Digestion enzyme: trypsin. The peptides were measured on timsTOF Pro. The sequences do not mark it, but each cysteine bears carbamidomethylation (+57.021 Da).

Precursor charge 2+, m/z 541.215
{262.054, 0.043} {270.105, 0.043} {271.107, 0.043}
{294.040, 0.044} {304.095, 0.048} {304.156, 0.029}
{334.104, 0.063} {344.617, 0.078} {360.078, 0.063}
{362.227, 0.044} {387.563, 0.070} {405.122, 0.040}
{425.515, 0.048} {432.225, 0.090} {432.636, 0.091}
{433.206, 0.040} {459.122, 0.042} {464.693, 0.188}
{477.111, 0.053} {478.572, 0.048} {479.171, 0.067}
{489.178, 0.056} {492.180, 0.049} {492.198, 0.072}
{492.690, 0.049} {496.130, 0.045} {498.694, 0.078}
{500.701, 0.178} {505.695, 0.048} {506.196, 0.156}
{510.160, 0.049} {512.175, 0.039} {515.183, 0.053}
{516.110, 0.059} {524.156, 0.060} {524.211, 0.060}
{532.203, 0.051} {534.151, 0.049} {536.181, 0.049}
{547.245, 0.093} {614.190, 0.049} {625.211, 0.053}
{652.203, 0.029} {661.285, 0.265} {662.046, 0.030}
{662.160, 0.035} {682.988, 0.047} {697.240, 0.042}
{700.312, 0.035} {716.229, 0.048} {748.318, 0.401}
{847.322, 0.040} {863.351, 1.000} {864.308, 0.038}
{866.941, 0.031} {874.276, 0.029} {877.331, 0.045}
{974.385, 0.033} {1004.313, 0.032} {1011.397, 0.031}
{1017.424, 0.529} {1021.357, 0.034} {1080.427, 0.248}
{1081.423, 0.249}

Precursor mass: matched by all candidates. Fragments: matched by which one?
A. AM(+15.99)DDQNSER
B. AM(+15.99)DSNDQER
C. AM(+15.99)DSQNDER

B; AM(+15.99)DSNDQER.

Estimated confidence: very strong, 99%
Interpreted peaks:
m/z 304.156: y2
m/z 334.104: b3
m/z 432.225: y3
m/z 505.695: y8 2+
m/z 532.203: parent-H2O 2+
m/z 547.245: y4
m/z 661.285: y5
m/z 748.318: y6
m/z 863.351: y7
m/z 1081.423: parent